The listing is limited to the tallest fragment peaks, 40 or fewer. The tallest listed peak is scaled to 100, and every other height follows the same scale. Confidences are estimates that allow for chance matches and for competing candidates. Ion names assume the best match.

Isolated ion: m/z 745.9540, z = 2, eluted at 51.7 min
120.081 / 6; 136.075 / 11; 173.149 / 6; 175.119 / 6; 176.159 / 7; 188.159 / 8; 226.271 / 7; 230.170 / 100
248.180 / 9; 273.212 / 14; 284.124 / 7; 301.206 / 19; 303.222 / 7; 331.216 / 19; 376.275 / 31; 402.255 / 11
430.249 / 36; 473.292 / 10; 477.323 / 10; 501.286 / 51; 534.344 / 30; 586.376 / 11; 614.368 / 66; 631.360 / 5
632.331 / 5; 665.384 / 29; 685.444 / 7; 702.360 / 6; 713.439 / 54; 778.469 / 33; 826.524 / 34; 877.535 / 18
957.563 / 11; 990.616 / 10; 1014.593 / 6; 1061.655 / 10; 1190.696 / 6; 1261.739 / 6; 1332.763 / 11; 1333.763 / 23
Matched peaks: cleaved tag 230.170, b4 614.368, b5 713.439, b3 501.286, b2 430.249, b6 826.524, y5 778.469, y1 376.275, y3 534.344, y4 665.384, b1 301.206, y6 877.535, a1 273.212, b7 957.563, a4 586.376, a2 402.255, y8 1061.655, y7 990.616, a3 473.292, y2 477.323, a5 685.444, b8 1014.593, y9 1190.696
Candidates, best first:
* (tmt)-AEALVLMGTK(tmt)	firm
Mods: a TMT 6/10/11-plex tag on the N-terminus and a TMT 6/10/11-plex tag on K10; Molecular formula: C61[13C]8H121N13[15N]2O18S; Matched intensity: 80%; Backbone bonds with an ion: 9 of 9; Protein match: DNA-directed RNA polymerase III subunit RPC1 (POLR3A, O14802); Species: Homo sapiens; Residues the ladder does not order: none

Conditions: Derived from Homo sapiens. Experimental condition: strain: SaOS-2; material: osteosarcoma cells; tmt mix: MST4 overexpression and empty vector control, three replicates each. The digest was prepared with trypsin. Instrument: Orbitrap Fusion, HCD.